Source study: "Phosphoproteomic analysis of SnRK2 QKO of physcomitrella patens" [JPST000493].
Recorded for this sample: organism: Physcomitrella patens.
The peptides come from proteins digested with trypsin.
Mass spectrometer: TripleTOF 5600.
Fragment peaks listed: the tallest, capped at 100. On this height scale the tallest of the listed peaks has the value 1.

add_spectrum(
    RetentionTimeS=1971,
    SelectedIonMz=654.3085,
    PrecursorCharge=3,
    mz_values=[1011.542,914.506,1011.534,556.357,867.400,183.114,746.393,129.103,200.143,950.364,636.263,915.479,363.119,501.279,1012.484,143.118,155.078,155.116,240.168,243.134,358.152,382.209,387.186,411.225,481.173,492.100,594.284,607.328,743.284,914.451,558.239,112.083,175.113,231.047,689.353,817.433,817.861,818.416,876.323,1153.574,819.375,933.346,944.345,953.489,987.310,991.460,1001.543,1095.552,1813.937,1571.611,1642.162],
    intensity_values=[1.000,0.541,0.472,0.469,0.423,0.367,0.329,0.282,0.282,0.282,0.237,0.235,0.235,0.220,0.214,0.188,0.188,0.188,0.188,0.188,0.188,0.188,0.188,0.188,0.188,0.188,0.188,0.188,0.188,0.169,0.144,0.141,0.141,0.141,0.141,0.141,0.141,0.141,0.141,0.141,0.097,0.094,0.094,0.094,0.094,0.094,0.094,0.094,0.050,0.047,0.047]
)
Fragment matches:
* 129.103 = y1-H2O
* 200.143 = a2
* 387.186 = y3-H2O
* 411.225 = PAEL internal
* 746.393 = y6
* 817.433 = y7
* 817.861 = y12++
* 867.400 = y13++
* 933.346 = b6-NH3
* 950.364 = b6
* 1011.534 = y9
Possible sequences:
- NLVC(+305.07)TNPPAELVEEK | 0.35
Neutral mass: 1959.904 Da